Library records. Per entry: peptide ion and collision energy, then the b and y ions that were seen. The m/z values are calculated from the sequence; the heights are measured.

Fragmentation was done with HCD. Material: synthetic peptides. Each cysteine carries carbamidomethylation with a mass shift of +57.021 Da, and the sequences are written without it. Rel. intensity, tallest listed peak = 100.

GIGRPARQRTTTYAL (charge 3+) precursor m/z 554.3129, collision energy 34
132.10[100] [y1]
203.14[50] [y2]
354.72[17] [b7(2+)]
384.24[17] [b4]
639.35[50] [y11(2+)]
729.90[50] [b13(2+)]
765.42[33] [b14(2+)]

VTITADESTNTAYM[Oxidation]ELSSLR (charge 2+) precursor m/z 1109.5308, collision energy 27
175.12[38] [y1]
201.12[29] [b2]
288.20[21] [y2]
314.21[11] [b3]
375.24[56] [y3]
415.26[41] [b4]
462.27[100] [y4]
486.29[15] [b5]
575.35[40] [y5]
601.32[31] [b6]
704.39[39] [y6]
730.36[22] [b7]
809.37[3] [y14(2+)]
817.39[11] [b8]
851.43[61] [y7]
866.89[2] [y15(2+)]
902.41[3] [y16(2+)]
918.44[4] [b9]
952.93[15] [y17(2+)]
1009.47[12] [y18(2+)]
1014.49[97] [y8]
1032.48[8] [b10]
1060.00[3] [y19(2+)]
1085.53[81] [y9]
1133.53[14] [b11]
1186.58[61] [y10]
1204.57[4] [b12]
1300.62[59] [y11]
1401.67[48] [y12]
1488.70[79] [y13]
1617.74[31] [y14]
1643.71[2] [b15]
1732.77[53] [y15]
1803.81[27] [y16]
1904.85[13] [y17]

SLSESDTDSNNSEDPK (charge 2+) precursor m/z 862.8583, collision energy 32
147.11[4] [y1]
201.12[56] [b2]
244.17[100] [y2]
288.16[19] [b3]
359.19[6] [y3]
417.20[3] [b4]
575.27[16] [y5]
689.31[5] [y6]
803.35[4] [y7]
890.39[32] [y8]
1005.41[30] [y9]
1106.46[24] [y10]
1221.49[20] [y11]
1308.52[48] [y12]
1437.56[11] [y13]
1524.59[14] [y14]

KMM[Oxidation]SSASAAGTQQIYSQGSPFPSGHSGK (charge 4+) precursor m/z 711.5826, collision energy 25
335.17[21] [y7(2+)]
370.16[10] [b7(2+)]
405.68[23] [b8(2+)]
441.20[22] [b9(2+)]
457.23[47] [y9(2+)]
469.71[12] [b10(2+)]
500.75[8] [y10(2+)]
520.23[9] [b11(2+)]
584.26[9] [b12(2+)]
602.29[6] [y17(3+)]
635.97[12] [y18(3+)]
636.80[32] [y13(2+)]
648.29[26] [b13(2+)]
652.28[26] [b6]
669.33[100] [y7]
678.66[10] [y20(3+)]
702.34[9] [y21(3+)]
704.83[12] [b14(2+)]
718.33[79] [y14(2+)]
739.31[31] [b7]
774.88[54] [y15(2+)]
810.35[82] [b8]
816.40[8] [y8]
838.90[78] [y16(2+)]
881.39[50] [b9]
902.93[42] [y17(2+)]
913.45[99] [y9]
938.41[29] [b10]
953.46[33] [y18(2+)]
981.97[94] [y19(2+)]
1000.48[15] [y10]
1017.49[50] [y20(2+)]
1039.45[9] [b11]
1057.51[28] [y11]
1272.60[13] [y13]
1435.66[13] [y14]

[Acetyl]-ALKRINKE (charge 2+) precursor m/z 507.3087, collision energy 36
148.06[43] [y1]
276.16[33] [y2]
394.24[15] [y6(2+)]
433.78[100] [b7(2+)]
450.78[30] [y7(2+)]
503.28[12] [y4]
511.34[23] [b4]
624.42[16] [b5]
659.38[42] [y5]
738.46[61] [b6]
787.48[57] [y6]
866.56[12] [b7]
900.56[28] [y7]

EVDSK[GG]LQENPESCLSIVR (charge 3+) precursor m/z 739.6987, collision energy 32
175.12[44] [y1]
229.12[15] [b2]
274.19[12] [y2]
387.27[11] [y3]
431.18[4] [b4]
474.30[48] [y4]
530.78[42] [y9(2+)]
587.39[32] [y5]
747.42[28] [y6]
786.40[9] [b6]
834.45[100] [y7]
914.46[4] [b7]
963.49[29] [y8]
1044.52[11] [y17(2+)]
1060.55[77] [y9]
1157.54[7] [b9]
1174.59[12] [y10]
1303.63[8] [y11]

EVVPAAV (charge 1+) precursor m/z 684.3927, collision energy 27
189.12[1] [y2]
229.12[6] [b2]
328.19[4] [b3]
357.21[100] [y4]
425.24[2] [b4]
456.28[9] [y5]
496.28[3] [b5]
567.31[11] [b6]